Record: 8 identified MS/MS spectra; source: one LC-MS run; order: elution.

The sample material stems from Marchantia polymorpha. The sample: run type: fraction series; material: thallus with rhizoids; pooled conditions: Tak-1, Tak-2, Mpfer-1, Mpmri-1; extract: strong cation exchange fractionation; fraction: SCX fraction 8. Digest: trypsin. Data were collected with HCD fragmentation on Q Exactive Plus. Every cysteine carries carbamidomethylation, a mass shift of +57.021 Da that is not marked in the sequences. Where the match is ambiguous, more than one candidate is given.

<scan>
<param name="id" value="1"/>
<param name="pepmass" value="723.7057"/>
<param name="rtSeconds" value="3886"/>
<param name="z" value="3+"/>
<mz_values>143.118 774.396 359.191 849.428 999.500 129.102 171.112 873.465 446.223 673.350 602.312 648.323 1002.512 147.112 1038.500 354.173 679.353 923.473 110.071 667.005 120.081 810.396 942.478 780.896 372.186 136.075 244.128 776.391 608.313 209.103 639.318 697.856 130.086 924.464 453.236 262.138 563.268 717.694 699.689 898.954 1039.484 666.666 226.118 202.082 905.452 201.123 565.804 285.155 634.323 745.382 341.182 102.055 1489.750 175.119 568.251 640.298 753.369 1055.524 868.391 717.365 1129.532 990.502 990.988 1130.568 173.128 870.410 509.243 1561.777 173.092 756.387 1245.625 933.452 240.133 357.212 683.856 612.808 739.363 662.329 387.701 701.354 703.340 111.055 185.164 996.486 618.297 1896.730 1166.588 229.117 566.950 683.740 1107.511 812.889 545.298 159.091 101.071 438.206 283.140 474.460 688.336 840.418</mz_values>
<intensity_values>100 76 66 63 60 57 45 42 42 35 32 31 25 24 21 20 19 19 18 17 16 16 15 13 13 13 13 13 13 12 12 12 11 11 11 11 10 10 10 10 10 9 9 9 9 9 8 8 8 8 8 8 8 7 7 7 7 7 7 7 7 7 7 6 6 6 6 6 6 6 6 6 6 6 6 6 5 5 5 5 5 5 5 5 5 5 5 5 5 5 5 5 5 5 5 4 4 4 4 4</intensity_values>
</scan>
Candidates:
1. AVNSVHAMIDKEVTAGVSPDK via the M+1 peak	very strong, 99%
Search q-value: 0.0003
Peak annotations: 147.11 y1+ +K, 262.14 y2+ +D, 359.19 y3+ +P, 446.22 y4+ +S, 602.31 y6+ +GV, 673.35 y7+ +A, 774.40 y8+ +T, 387.70 y8++, 873.47 y9+ +V, 1002.51 y10+ +E, 565.80 y11++ +K, 1245.63 y12+ +D, 1489.75 y14+ +MI, 745.38 y14++, 780.90 y15++ +A, 849.43 y16++ +H, 898.95 y17++ +V, 942.48 y18++ +S, 999.50 y19++ +N, 666.67 y19+++, 699.69 y20+++ +V, 171.11 b2+ +AV, 285.16 b3+ +N, 372.19 b4+ +S, 608.31 b6+ +VH, 679.35 b7+ +A, 810.40 b8+ +M, 923.47 b9+ +I, 1038.50 b10+ +D, 1166.59 b11+ +K, 648.32 b12++ +E, 697.86 b13++ +V, 905.45 b18++, 129.10 y1-H2O+, 130.09 y1-NH3+, 244.13 y2-H2O+, 341.18 y3-H2O+, 756.39 y8-H2O+, 840.42 y16-H2O++, 990.50 y19-H2O++, 990.99 y19-NH3++, 354.17 b4-H2O+, 662.33 b7-NH3+, 453.24 b9-H2O++, 639.32 b12-H2O++, 143.12 a2+, 717.37 parent-H2O+++, 717.69 parent-NH3+++, 173.09 int(TA), 173.13 int(VT-CO), 201.12 int(VT), 202.08 int(NS), 209.10 int(HA), 229.12 int(ID), 357.21 int(IDK), 438.21 int(NSVH), 102.06 immonium E, 110.07 immonium H, 667.01 y19+++ isotope

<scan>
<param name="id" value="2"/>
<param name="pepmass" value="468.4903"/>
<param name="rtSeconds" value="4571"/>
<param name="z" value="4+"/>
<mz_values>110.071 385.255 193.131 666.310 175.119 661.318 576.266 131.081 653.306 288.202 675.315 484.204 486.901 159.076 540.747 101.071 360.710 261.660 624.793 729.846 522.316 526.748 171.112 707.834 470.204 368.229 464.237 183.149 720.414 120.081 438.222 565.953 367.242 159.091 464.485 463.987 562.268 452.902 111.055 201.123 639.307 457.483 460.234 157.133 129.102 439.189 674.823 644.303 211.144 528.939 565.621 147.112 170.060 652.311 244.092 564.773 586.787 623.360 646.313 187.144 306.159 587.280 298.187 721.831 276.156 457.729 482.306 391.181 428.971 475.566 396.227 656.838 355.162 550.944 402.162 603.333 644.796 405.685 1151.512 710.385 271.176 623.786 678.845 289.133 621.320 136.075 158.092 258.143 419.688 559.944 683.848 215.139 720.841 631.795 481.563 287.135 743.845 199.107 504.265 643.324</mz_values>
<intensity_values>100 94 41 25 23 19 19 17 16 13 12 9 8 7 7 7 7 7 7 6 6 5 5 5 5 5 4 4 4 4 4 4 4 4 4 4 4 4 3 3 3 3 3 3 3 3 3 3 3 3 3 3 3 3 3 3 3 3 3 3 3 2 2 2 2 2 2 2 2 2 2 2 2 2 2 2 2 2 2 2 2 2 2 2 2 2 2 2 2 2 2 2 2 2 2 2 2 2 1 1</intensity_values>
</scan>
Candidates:
1. SAQDIALTELAPTHPIR with a potassium ion in place of a proton (+37.956 Da); the site is not settled	strong, 90%
Peak annotations: 175.12 y1+ +R, 288.20 y2+ +I, 385.26 y3+ +P, 193.13 y3++, 522.32 y4+ +H, 261.66 y4++, 623.36 y5+ +T, 720.41 y6+ +P, 360.71 y6++, 396.23 y7++ +A, 586.79 y10++ +TE[+37.9559]L, 643.32 y11++ +L, 678.85 y12++ +A, 452.90 y12+++, 528.94 y14+++ +DI, 428.97 y15++++ +Q, 159.08 b2+ +SA, 287.14 b3+ +Q, 402.16 b4+ +D, 1151.51 b11+, 743.85 b14++ +PTH, 158.09 y1-NH3+, 271.18 y2-NH3+, 367.24 y3-H2O+, 368.23 y3-NH3+, 131.08 a2+, 463.99 parent-H2O++++, 464.24 parent-NH3++++, 171.11 int(PT-CO), 183.15 int(PI-CO), 187.14 int(LT-CO), 199.11 int(PT), 211.14 int(PI), 215.14 int(LT), 244.09 int(QD), 101.07 immonium Q, 110.07 immonium H, 464.49 parent-NH3++++ isotope

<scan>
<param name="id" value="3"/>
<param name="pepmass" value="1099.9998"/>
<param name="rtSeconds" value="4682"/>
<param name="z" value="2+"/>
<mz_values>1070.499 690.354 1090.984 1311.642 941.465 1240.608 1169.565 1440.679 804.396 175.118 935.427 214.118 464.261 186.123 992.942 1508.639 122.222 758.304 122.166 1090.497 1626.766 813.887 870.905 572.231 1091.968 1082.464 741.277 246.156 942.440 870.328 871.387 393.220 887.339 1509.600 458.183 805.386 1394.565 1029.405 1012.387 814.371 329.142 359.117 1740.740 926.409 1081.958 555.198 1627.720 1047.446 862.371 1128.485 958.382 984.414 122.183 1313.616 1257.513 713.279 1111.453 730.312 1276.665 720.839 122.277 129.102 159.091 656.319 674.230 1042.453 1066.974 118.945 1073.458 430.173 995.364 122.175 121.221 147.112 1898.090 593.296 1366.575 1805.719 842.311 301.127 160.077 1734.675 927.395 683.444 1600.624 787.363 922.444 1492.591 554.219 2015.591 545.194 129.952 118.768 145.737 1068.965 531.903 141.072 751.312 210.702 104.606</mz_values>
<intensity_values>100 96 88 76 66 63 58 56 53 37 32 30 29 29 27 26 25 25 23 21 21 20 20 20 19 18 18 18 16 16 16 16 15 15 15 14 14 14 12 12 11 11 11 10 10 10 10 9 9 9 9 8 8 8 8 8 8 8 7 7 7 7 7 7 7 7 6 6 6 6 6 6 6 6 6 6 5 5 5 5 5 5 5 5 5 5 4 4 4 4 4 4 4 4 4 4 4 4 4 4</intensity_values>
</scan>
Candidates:
1. NVDENWEAAVEHNPEAFAR via the M+1 peak	very strong, 99%
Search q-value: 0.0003
Peak annotations: 175.12 y1+ +R, 246.16 y2+ +A, 393.22 y3+ +F, 464.26 y4+ +A, 593.30 y5+ +E, 690.35 y6+ +P, 804.40 y7+ +N, 941.47 y8+ +H, 1070.50 y9+ +E, 1169.57 y10+ +V, 1240.61 y11+ +A, 1311.64 y12+ +A, 656.32 y12++, 1440.68 y13+ +E, 720.84 y13++, 1626.77 y14+ +W, 813.89 y14++, 870.91 y15++ +N, 935.43 y16++ +E, 992.94 y17++ +D, 214.12 b2+ +NV, 329.14 b3+ +D, 458.18 b4+ +E, 572.23 b5+ +N, 758.30 b6+ +W, 887.34 b7+ +E, 958.38 b8+ +A, 1128.49 b10+ +AV, 1257.51 b11+ +E, 1508.64 b13+ +HN, 787.36 y7-NH3+, 805.39 y14-NH3++, 926.41 y16-H2O++, 984.41 y17-NH3++, 554.22 b5-H2O+, 555.20 b5-NH3+, 741.28 b6-NH3+, 870.33 b7-NH3+, 1012.39 b9-NH3+, 1111.45 b10-NH3+, 186.12 a2+, 730.31 a6+, 1090.50 parent-H2O++, 1090.98 parent-NH3++, 301.13 int(NW), 359.12 int(DEN), 430.17 int(ENW), 545.19 int(DENW), 159.09 immonium W

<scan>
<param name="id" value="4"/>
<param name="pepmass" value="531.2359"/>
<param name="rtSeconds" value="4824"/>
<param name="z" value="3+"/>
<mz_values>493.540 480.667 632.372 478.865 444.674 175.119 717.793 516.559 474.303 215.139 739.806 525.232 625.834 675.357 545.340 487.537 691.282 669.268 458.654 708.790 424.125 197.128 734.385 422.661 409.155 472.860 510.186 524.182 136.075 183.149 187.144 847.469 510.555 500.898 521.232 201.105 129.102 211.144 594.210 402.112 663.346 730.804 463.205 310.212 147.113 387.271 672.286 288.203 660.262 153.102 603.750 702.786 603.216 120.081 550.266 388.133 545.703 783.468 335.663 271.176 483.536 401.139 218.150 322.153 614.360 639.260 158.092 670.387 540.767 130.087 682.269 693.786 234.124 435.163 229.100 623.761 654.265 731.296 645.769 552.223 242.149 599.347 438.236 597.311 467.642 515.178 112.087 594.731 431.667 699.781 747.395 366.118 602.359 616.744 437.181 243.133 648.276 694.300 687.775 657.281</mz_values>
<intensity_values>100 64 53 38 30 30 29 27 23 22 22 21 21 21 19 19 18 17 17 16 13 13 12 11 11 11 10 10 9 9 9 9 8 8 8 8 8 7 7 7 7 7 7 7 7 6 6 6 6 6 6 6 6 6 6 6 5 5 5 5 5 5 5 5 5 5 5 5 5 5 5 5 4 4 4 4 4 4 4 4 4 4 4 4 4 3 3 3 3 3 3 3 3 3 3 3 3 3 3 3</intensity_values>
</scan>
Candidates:
1. LPMFGCTDSASVLR plus a calcium ion in place of two protons (+37.947 Da), site not determined	strong, 90%
Peak annotations: 175.12 y1+ +R, 288.20 y2+ +L, 387.27 y3+ +V, 474.30 y4+ +S, 545.34 y5+ +A, 632.37 y6+ +S, 552.22 y10++, 691.28 y12++ +MF, 739.81 y13++ +P, 493.54 y13+++, 211.14 b2+ +LP, 158.09 y1-NH3+, 271.18 y2-NH3+, 614.36 y6-H2O+, 682.27 y12-H2O++, 730.80 y13-H2O++, 731.30 y13-NH3++, 183.15 a2+, 525.23 parent-H2O+++, 112.09 immonium R-NH3, 120.08 immonium F

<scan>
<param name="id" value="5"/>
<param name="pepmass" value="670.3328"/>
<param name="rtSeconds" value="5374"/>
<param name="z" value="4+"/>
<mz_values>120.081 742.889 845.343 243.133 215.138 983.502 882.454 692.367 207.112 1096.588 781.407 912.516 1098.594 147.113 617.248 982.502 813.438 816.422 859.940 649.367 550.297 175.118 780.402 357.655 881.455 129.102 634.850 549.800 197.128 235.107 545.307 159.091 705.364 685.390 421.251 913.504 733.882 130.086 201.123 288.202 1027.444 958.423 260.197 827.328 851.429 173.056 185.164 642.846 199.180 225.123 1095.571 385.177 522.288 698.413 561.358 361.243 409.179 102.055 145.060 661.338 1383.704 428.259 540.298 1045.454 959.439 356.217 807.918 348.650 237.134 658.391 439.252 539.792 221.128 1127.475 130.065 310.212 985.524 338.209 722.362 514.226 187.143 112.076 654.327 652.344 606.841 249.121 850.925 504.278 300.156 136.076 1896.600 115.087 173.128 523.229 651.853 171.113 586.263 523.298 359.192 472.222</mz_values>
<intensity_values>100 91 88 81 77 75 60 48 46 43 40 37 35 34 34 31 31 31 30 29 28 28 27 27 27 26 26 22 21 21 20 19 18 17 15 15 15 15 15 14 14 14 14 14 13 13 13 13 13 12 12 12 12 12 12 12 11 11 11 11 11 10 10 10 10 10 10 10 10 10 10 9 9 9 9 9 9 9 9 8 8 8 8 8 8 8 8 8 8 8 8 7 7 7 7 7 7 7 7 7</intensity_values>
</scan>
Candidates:
1. DGSDKGGPMLSFTN[+0.9840]GLWVDHSLTLK via the M+2 peak	strong, 90%
Peak annotations: 147.11 y1+ +K, 260.20 y2+ +L, 361.24 y3+ +T, 561.36 y5+ +SL, 698.41 y6+ +H, 813.44 y7+ +D, 912.52 y8+ +V, 1098.59 y9+ +W, 549.80 y9++, 634.85 y11++ +GL, 1383.70 y12+ +N[+0.9840], 692.37 y12++, 742.89 y13++ +T, 816.42 y14++ +F, 859.94 y15++ +S, 173.06 b2+ +DG, 617.25 b7+, 357.66 b8++ +P, 845.34 b9+ +M, 958.42 b10+ +L, 1045.45 b11+ +S, 523.23 b11++, 129.10 y1-H2O+, 130.09 y1-NH3+, 733.88 y13-H2O++, 807.92 y14-NH3++, 850.93 y15-H2O++, 851.43 y15-NH3++, 348.65 b8-H2O++, 827.33 b9-H2O+, 1027.44 b11-H2O+, 514.23 b11-H2O++, 145.06 a2+, 171.11 int(GL), 173.13 int(LS-CO), 187.14 int(LT-CO), 197.13 int(LT-H2O), 201.12 int(LS), 207.11 int(SF-CO), 215.14 int(LT), 221.13 int(FT-CO), 235.11 int(SF), 249.12 int(FT), 120.08 immonium F, 159.09 immonium W, 550.30 y9++ isotope

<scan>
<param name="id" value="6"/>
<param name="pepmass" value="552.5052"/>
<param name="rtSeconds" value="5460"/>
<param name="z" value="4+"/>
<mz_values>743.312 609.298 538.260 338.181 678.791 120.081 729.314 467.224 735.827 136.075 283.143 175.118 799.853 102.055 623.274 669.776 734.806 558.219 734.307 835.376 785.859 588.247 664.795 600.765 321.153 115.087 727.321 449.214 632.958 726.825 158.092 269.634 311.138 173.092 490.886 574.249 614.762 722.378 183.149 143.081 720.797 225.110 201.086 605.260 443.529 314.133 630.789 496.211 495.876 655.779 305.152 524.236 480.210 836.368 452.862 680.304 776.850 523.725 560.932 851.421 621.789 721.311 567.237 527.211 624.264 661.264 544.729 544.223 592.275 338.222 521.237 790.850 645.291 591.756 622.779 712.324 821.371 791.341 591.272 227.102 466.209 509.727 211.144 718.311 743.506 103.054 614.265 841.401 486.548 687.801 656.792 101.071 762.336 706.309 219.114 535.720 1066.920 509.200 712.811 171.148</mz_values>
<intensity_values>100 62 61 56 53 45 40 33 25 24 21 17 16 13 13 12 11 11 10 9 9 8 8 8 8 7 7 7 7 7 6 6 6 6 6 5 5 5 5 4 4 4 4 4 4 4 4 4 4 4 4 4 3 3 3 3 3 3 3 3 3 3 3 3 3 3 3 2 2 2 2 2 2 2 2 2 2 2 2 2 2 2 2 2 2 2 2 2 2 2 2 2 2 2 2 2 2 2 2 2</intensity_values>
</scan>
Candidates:
1. FYSEPIPENLQELAAEYR + a calcium ion in place of two protons (+37.947 Da) (site open)	strong, 90%
Peak annotations: 175.12 y1+ +R, 338.18 y2+ +Y, 467.22 y3+ +E, 538.26 y4+ +A, 269.63 y4++, 609.30 y5+ +A, 305.15 y5++, 722.38 y6+ +L, 851.42 y7+ +E, 735.83 y12++, 311.14 b2+ +FY, 527.21 b4+ +SE, 624.26 b5+ +P, 158.09 y1-NH3+, 321.15 y2-NH3+, 449.21 y3-H2O+, 225.11 y3-H2O++, 521.24 y4-NH3+, 592.28 y5-NH3+, 678.79 y11-NH3++, 726.83 y12-H2O++, 727.32 y12-NH3++, 509.20 b4-H2O+, 283.14 a2+, 115.09 int(AA-CO), 143.08 int(AA), 173.09 int(AE-CO), 183.15 int(PI-CO), 201.09 int(AE), 211.14 int(PI), 227.10 int(EP), 314.13 int(SEP), 101.07 immonium Q, 102.06 immonium E, 120.08 immonium F, 136.08 immonium Y

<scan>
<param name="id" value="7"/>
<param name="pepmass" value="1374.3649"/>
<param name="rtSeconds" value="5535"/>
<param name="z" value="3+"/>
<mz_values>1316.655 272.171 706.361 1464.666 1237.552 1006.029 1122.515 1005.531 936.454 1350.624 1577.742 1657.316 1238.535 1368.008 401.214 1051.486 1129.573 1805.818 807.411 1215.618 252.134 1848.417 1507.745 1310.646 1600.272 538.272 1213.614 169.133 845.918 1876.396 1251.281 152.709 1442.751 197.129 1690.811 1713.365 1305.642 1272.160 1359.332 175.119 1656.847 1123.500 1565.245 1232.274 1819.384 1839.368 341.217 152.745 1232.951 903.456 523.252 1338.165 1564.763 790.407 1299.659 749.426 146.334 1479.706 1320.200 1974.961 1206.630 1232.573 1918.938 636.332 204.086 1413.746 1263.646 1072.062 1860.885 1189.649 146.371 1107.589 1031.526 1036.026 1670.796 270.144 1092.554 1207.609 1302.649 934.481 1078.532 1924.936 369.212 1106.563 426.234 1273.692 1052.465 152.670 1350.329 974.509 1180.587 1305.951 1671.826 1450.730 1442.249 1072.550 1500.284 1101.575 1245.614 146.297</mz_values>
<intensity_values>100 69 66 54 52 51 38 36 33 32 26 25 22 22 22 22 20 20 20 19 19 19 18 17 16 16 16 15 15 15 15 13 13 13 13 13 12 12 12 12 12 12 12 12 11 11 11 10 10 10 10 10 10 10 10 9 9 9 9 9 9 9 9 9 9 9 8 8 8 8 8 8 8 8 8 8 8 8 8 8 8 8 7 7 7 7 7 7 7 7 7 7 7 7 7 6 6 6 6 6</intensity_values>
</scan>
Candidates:
1. ATPVGGPDILANGGPKPETTNTLIDLLNLDADETPAHEPR via the M+1 peak	strong, 95%
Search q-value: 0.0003
Peak annotations: 175.12 y1+ +R, 272.17 y2+ +P, 401.21 y3+ +E, 538.27 y4+ +H, 706.36 y6+ +PA, 807.41 y7+ +T, 936.45 y8+ +E, 1051.49 y9+ +D, 1122.52 y10+ +A, 1237.55 y11+ +D, 1350.62 y12+ +L, 1464.67 y13+ +N, 1577.74 y14+ +L, 1690.81 y15+ +L, 845.92 y15++, 1918.94 y17+ +ID, 1338.17 y24++, 1450.73 y26++ +PK, 1507.75 y28++ +GG, 1564.76 y29++ +N, 1600.27 y30++ +A, 1656.85 y31++ +L, 1713.37 y32++ +I, 270.14 b3+ +ATP, 369.21 b4+ +V, 426.23 b5+ +G, 1106.56 b12+, 1101.58 b23++, 1215.62 b25++ +ID, 1272.16 b26++ +L, 1442.25 b29++ +LNL, 1657.32 b33++, 1924.94 b38++, 252.13 b3-H2O+, 790.41 b9-H2O+, 1299.66 b15-H2O+, 1036.03 b22-H2O++, 1092.55 b23-H2O++, 1206.63 b25-H2O++, 1263.65 b26-NH3++, 1320.20 b27-NH3++, 341.22 a4+, 1368.01 parent-H2O+++, 169.13 int(PV-CO), 197.13 int(PV), 523.25 int(PVGGPD), 1442.75 b29++ isotope

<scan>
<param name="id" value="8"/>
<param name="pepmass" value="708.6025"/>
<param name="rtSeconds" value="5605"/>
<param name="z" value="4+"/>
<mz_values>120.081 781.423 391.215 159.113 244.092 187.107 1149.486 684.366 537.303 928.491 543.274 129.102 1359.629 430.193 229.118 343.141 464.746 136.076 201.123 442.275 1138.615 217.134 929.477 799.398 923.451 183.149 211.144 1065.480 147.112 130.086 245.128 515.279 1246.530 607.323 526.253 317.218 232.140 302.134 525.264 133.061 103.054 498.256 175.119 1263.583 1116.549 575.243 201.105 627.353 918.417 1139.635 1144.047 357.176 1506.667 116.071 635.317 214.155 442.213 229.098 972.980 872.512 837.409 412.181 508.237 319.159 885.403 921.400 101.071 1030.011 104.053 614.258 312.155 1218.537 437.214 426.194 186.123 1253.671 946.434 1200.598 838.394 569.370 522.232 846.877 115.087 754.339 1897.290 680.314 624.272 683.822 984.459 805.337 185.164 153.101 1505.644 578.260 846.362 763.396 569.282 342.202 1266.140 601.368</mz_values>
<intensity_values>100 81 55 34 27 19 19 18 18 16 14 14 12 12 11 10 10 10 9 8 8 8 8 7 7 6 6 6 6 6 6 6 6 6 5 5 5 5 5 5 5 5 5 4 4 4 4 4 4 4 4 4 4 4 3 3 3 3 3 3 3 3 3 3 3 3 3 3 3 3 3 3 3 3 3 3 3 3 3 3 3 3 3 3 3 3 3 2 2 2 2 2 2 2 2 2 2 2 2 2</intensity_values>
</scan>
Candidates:
1. SVDQLPMNVGDEKYDPLFPFGYGLK via the M+2 peak	very strong, 99%
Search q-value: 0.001
Peak annotations: 147.11 y1+ +K, 317.22 y3+ +GL, 159.11 y3++, 537.30 y5+ +GY, 684.37 y6+ +F, 781.42 y7+ +P, 391.22 y7++, 928.49 y8+ +F, 464.75 y8++, 1138.62 y10+ +PL, 923.45 y16++, 972.98 y17++ +V, 1030.01 y18++ +N, 1144.05 y20++ +PM, 1200.60 y21++ +L, 187.11 b2+ +SV, 302.13 b3+ +D, 430.19 b4+ +Q, 543.27 b5+ +L, 885.40 b8+ +PMN, 129.10 y1-H2O+, 130.09 y1-NH3+, 412.18 b4-H2O+, 525.26 b5-H2O+, 526.25 b5-NH3+, 754.34 b7-NH3+, 515.28 a5+, 183.15 int(LP-CO), 201.11 int(PM-CO), 211.14 int(LP), 217.13 int(FP-CO), 229.10 int(PM), 244.09 int(DQ), 245.13 int(FP), 343.14 int(PMN), 357.18 int(DQL), 442.21 int(PMNV), 522.23 int(PFGYG), 614.26 int(PMNVGD), 635.32 int(PFGYGL), 101.07 immonium Q, 104.05 immonium M, 120.08 immonium F, 136.08 immonium Y